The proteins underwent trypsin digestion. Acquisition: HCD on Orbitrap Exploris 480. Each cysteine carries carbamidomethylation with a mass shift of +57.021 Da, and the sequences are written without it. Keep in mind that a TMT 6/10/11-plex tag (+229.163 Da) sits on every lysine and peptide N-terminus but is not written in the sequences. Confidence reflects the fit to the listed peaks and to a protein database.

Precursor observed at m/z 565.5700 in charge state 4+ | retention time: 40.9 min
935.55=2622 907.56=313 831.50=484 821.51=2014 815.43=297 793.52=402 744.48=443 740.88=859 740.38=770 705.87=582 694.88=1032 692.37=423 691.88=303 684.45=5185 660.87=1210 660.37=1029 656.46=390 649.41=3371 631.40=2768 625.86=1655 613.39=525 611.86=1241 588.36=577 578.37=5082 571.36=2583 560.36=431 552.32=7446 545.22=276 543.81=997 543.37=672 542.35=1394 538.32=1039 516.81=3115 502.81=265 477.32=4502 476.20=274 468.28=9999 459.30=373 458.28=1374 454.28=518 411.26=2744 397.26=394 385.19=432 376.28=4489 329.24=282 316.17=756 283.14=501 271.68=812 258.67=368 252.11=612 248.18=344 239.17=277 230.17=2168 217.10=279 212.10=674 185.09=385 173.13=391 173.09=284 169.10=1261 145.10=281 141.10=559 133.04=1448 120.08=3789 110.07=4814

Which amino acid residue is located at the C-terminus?
K, that is, lysine.

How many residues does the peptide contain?
16 residues long.

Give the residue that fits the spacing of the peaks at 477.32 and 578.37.
The distance between the peaks is 101.05, which fits the residue mass of threonine (T), 101.05.

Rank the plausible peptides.
VELLHNPAFCSLATTK (0.99)

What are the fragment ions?
y1 = 376.28, y2 = 477.32, y2^2+ = 239.17, y3 = 578.37, y4 = 649.41, b1 = 329.24, b2 = 458.28, b3 = 571.36, b4 = 684.45, b5 = 821.51, b5^2+ = 411.26, b6 = 935.55, b6^2+ = 468.28, b7^2+ = 516.81, b8^2+ = 552.32, b9^2+ = 625.86, b10^2+ = 705.87, y3-H2O = 560.36, y4-H2O = 631.40, y5-H2O = 744.48, b8-NH3^2+ = 543.81, b11-H2O^2+ = 740.38, b11-NH3^2+ = 740.88, a3 = 543.37, a4 = 656.46, a5 = 793.52, a6 = 907.56, PA-CO internal = 141.10, AT-CO internal = 145.10, PA internal = 169.10, AT internal = 173.09, NP internal = 212.10, HN internal = 252.11, NPA internal = 283.14, PAF internal = 316.17, PAFC internal = 476.20, imm(H) = 110.07, imm(F) = 120.08, imm(C(cam)) = 133.04, tag ion = 230.17